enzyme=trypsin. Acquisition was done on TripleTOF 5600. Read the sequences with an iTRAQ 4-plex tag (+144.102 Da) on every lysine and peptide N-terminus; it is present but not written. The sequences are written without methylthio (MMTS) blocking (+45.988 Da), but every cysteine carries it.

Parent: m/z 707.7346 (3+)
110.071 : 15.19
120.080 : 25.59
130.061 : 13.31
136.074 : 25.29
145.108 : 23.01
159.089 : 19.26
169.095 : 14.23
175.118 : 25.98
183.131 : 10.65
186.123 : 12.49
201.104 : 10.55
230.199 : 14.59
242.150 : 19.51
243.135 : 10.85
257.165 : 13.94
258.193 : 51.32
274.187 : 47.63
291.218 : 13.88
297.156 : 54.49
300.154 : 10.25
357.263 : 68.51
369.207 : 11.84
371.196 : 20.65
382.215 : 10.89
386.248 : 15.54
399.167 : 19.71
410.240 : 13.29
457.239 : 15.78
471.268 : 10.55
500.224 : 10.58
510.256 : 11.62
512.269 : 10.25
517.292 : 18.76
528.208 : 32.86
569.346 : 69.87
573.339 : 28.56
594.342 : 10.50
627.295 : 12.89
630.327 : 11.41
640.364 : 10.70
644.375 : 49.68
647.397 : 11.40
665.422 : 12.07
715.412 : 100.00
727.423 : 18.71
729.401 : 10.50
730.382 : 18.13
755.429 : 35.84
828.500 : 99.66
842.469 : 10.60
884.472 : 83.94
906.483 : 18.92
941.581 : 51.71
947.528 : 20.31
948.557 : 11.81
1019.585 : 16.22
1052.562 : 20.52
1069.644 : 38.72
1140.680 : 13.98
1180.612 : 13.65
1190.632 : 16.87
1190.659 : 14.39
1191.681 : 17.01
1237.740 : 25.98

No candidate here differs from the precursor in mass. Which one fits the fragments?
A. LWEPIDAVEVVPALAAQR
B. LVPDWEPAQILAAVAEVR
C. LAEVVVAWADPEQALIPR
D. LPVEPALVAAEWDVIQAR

B fits best. Compare the matched b and y ions: 2 for A, 17 for B, 2 for C and 2 for D.

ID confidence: 99%
Ion assignments: 715.412 -> y7 | 828.500 -> y8 | 884.472 -> b6 | 569.346 -> b4 | 357.263 -> b2 | 297.156 -> int PAQ | 941.581 -> y9 | 258.193 -> b1 | 644.375 -> y6 | 274.187 -> y2 | 1069.644 -> y10 | 755.429 -> b5 | 528.208 -> int PDWE | 573.339 -> y5 | 175.118 -> y1 | 1237.740 -> y12 | 371.196 -> int AVAE | 1052.562 -> b8 | 399.167 -> int PDW | 242.150 -> int QI | 457.239 -> y4-NH3 | 230.199 -> a1 | 1140.680 -> y11 | 257.165 -> y2-NH3 | 1180.612 -> b9 | 410.240 -> int PAQI